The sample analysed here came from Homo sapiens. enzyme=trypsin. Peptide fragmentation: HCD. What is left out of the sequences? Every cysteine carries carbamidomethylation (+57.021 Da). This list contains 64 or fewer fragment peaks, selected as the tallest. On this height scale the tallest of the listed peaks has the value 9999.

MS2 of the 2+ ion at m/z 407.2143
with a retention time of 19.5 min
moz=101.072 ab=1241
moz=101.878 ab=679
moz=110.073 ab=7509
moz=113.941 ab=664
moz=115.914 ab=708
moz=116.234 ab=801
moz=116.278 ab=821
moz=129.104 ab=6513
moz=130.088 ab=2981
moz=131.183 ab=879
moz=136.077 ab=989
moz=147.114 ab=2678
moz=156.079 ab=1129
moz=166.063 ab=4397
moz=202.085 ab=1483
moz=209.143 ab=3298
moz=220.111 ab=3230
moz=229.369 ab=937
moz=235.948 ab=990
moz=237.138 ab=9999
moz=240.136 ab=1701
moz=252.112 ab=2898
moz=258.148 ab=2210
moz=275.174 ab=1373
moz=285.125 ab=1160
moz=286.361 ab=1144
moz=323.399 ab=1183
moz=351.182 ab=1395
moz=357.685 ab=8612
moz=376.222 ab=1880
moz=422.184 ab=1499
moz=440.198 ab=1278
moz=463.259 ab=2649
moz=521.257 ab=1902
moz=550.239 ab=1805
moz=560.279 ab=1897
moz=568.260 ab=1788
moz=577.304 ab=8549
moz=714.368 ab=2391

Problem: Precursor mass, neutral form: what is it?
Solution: Computed: 812.414 Da. Method: (m/z − 1.00728) × 2.

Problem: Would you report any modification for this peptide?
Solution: No, none to report.

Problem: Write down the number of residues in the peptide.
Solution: Residues: 7.

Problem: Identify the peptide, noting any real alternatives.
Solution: VHNSTQK
Reliability: 99%

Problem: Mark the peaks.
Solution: 101.072 = Q immonium, 110.073 = H immonium, 129.104 = y1-H2O, 130.088 = y1-NH3, 147.114 = y1, 202.085 = internal NS, 209.143 = a2, 237.138 = b2, 252.112 = internal HN, 258.148 = y2-NH3, 275.174 = y2, 351.182 = b3, 357.685 = y6++, 376.222 = y3, 463.259 = y4, 521.257 = b5-H2O, 560.279 = y5-NH3, 577.304 = y5, 714.368 = y6

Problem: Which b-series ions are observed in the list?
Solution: b2 and b3.

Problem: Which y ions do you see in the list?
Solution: y1, y2, y3, y4, y5 and y6.